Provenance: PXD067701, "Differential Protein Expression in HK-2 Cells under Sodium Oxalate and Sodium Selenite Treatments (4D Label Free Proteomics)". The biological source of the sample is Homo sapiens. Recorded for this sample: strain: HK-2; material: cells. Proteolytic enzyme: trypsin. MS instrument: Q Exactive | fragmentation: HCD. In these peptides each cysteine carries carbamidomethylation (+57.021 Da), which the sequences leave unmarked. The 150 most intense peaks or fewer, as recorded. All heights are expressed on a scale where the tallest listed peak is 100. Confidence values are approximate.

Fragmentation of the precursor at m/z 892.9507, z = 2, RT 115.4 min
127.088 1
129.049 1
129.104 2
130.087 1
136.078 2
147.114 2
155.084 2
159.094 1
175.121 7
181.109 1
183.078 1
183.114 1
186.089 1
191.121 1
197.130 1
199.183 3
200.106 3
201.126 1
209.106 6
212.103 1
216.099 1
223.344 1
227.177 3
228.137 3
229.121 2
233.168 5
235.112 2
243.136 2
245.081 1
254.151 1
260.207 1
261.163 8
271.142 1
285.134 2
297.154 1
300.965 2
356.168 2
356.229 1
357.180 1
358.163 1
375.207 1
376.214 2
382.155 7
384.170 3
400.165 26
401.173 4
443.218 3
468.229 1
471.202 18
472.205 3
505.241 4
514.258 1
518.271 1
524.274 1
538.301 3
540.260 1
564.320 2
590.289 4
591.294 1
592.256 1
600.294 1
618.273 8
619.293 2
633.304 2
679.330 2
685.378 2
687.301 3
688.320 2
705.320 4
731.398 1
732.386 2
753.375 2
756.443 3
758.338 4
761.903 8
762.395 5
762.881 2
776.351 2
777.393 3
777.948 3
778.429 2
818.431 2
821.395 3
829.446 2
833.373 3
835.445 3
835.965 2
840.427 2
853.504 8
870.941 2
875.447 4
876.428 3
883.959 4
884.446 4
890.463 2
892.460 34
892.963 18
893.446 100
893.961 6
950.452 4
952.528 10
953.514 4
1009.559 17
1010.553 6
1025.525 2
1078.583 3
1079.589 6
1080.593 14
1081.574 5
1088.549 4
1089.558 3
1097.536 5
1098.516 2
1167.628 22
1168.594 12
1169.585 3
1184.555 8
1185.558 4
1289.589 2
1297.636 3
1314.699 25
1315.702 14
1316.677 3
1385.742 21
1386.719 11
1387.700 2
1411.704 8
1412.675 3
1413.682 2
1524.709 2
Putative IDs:
- DFHAFSAGPGLFSYIR: 0.99
Modified residues: none; Formula: C85H117N21O22; Calculated mass: 1783.8682 Da; Mass error: +10.4 ppm; Intensity explained: 39%; Bond coverage: 11 of 15; Protein: Amino acid transporter heavy chain SLC3A2 (SLC3A2, P08195); Position in protein: 540-555; Taxon: Homo sapiens
Fragment annotation: 175.121 = y1 +R, 538.301 = y4 +SYI, 685.378 = y5 +F, 952.528 = y8 +PGL, 1009.559 = y9 +G, 1080.593 = y10 +A, 1167.628 = y11 +S, 1314.699 = y12 +F, 1385.742 = y13 +A, 761.903 = y14++ +H, 835.445 = y15++ +F, 400.165 = b3 +DFH, 471.202 = b4 +A, 618.273 = b5 +F, 776.351 = b7 +SA, 833.373 = b8 +G, 753.375 = y14-NH3++, 382.155 = b3-H2O, 687.301 = b6-H2O, 758.338 = b7-H2O, 235.112 = a2, 883.959 = parent-H2O++, 884.446 = parent-NH3++, 127.088 = int GP-CO, 155.084 = int GP, 181.109 = int HA-CO, 209.106 = int HA, 216.099 = int SAG, 233.168 = int LF-CO, 261.163 = int LF, 136.078 = Imm-Y, 472.205 = b4 iso1, 1315.702 = y12 iso1